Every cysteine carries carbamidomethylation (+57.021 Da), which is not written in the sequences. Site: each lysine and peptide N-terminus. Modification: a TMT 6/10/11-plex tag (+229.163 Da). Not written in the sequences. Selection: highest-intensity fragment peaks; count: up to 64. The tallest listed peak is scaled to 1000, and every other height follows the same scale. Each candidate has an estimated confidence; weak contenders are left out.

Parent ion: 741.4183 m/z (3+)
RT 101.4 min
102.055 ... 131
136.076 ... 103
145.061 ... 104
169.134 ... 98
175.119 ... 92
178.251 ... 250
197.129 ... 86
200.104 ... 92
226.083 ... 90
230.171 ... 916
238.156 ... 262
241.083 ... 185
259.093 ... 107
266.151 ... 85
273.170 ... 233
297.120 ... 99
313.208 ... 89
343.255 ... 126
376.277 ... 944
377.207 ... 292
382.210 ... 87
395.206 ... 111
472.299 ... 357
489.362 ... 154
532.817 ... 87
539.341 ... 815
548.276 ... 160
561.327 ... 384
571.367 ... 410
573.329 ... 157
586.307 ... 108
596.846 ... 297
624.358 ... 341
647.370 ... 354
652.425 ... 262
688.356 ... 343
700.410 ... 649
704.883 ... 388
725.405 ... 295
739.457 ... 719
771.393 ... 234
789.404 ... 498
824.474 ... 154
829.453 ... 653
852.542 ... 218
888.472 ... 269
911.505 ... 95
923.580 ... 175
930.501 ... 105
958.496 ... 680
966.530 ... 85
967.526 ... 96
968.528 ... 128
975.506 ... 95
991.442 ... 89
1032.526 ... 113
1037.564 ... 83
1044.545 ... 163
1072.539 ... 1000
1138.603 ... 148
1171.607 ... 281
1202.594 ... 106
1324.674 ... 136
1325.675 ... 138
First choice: LEVEEENVQAISLYK [firm]
PTMs: only the fixed ones
Bonds covered: 14 of 14
Protein: GCN5-related N-acetyltransferase (Dhaf_3246, B8G1L2)
Protein's organism: Desulfitobacterium hafniense
Observed mass: 2221.233 Da
Stretches of unproven order: none
Assignments: 376.277: y1, 539.341: y2, 652.425: y3, 739.457: y4, 852.542: y5, 923.580: y6, 343.255: b1, 472.299: b2, 571.367: b3, 700.410: b4, 829.453: b5, 958.496: b6, 1072.539: b7, 1171.607: b8, 930.501: a6, 1044.545: a7, 200.104: int QA, 241.083: int EE-H2O, 259.093: int EE, 102.055: imm. E, 136.076: imm. Y, 230.171: tag ion

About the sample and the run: Material from Desulfitobacterium hafniense DCB-2 was analysed. Experimental condition: strain: DCB-2; material: cells; extract: OFF-Gel peptide fraction; fraction: 01. The protease here was trypsin. Setup: Orbitrap Fusion Lumos, HCD.